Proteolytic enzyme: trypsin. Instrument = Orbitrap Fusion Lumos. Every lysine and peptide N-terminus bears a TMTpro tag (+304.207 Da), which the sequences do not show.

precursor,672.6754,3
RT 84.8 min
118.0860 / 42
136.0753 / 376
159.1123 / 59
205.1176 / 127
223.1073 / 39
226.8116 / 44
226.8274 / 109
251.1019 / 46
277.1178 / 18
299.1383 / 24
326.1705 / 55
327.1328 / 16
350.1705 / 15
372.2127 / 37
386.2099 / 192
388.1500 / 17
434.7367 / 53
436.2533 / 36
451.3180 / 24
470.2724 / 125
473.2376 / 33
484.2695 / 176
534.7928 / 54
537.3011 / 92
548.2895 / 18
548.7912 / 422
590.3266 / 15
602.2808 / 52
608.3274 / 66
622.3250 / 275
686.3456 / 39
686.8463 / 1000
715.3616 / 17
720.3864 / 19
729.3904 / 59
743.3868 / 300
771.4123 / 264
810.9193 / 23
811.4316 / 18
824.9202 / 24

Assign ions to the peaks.
118.0860 [y1+] | 136.0753 [Y immonium] | 205.1176 [y2+] | 223.1073 [YS-CO internal] | 251.1019 [YS internal] | 277.1178 [EF internal] | 299.1383 [YY-CO internal] | 326.1705 [PVE internal] | 327.1328 [YY internal] | 350.1705 [y3-H2O+] | 386.2099 [b4++] | 434.7367 [b5++] | 436.2533 [b1+] | 473.2376 [PVEF internal] | 484.2695 [b6++] | 537.3011 [b2+] | 548.7912 [b7++] | 602.2808 [PVEFE internal] | 622.3250 [b8++] | 686.8463 [b9++] | 715.3616 [PVEFEL internal] | 743.3868 [b10++] | 771.4123 [b4+] | 824.9202 [b11++]

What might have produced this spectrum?
MTPHPVEFELYYSV
Match probability: 99%
Other contenders: none in contention

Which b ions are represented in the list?
b1, b2, b4, b5, b6, b7, b8, b9, b10 and b11.

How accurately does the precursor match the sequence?
Computed m/z 672.6751, giving +0.4 ppm error.